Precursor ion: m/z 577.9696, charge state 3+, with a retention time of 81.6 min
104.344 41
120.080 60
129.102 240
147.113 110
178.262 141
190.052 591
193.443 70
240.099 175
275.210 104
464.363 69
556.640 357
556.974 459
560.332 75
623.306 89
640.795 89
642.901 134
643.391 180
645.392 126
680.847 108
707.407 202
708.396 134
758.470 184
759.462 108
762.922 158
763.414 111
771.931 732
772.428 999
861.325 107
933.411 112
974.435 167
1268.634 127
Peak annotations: 147.113 y1, 275.210 y2, 645.392 y5, 758.470 y6, 707.407 y11²⁺, 771.931 y12²⁺, 190.052 b1, 861.325 b6, 974.435 b7, 129.102 y1-H2O, 762.922 y12-H2O²⁺, 763.414 y12-NH3²⁺, 556.640 precursor-CH4SO³⁺, 556.974 precursor-CH4SO³⁺ iso1, 772.428 y12²⁺ iso1
Possible peptides: {"[+42.0106]-M[+15.9949]EEQREILEQLKK": "99%"}
Molecular formula: C73H126N20O26S | Mass error: -0.2 ppm | Explained intensity: 73% | Bond coverage: 7 of 12 | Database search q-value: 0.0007 | Order not shown by the fragments: E3-E6, E9-L11

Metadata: The sample: organism: Saccharomyces cerevisiae. The peptides come from proteins digested with trypsin. Fragmentation: HCD.